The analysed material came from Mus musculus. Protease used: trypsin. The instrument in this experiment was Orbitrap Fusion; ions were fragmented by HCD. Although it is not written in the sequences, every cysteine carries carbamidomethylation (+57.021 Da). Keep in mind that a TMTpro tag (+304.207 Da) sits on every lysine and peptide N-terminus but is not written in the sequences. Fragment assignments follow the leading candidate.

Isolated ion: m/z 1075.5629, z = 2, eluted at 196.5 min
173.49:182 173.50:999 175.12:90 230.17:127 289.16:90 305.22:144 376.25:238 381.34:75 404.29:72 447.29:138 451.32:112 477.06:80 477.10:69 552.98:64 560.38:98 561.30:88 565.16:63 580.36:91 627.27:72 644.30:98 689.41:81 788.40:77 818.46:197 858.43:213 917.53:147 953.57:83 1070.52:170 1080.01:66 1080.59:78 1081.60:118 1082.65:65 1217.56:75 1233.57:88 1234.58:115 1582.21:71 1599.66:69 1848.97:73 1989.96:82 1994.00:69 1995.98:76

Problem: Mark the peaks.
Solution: y(1) = 175.12 | y(2) = 289.16 | y(5) = 644.30 | y(7) = 858.43 | y(9) = 1070.52 | y(10) = 1233.57 | b(1) = 376.25 | b(2) = 447.29 | b(3) = 560.38 | b(4) = 689.41 | b(5) = 818.46 | b(6) = 917.53 | b(7) = 1080.59 | y(5)-NH3 = 627.27 | tag ion = 305.22 | y(10) isotope = 1234.58

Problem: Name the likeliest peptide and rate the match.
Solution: AALEEVYPDLTPEENR, 90%